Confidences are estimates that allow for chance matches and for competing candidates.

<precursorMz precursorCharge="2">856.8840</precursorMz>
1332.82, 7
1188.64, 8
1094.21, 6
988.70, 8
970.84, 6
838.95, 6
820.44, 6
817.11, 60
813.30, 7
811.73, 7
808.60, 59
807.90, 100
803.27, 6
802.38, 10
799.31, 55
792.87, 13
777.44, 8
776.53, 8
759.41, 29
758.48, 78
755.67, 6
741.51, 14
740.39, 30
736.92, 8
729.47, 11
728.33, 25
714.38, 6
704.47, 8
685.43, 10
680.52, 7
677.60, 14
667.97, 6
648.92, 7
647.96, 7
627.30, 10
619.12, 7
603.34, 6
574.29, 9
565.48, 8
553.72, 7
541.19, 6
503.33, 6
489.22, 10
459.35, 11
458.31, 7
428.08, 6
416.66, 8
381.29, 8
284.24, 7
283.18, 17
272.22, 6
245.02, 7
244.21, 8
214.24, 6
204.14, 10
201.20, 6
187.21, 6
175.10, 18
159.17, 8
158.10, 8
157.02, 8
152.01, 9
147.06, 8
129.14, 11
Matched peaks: y1+ +R 175.10, y4+ +SQL 503.33, y5+ +A 574.29, y7+ +VE 802.38, y11+ 1188.64, b2+ +RG 214.24, b3+ +S[Phospho] 381.29, y1-H2O+ 157.02, y6-H2O+ 685.43, b3-H3PO4+ 283.18, b7-H3PO4+ 627.30, b9-H3PO4+ 813.30, a1+ 129.14, prec-H3PO4++ 807.90, y7+ iso1 803.27
Likeliest peptide: RGS[Phospho]GSAEGEVEASQLR - 85%; RGSGS[Phospho]AEGEVEASQLR - 10%
The site of the modification is ambiguous.
Modified residues: phosphorylation on S3 | Theoretical neutral mass: 1711.7527 Da | Protein match: Transmembrane protein 40 (Tmem40, Q4FJU9) | Precursor neutral mass: 1711.753 Da

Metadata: Derived from Mus musculus. Measured on Orbitrap Fusion Lumos. MS2 resolution: low (0.5 m/z tolerance).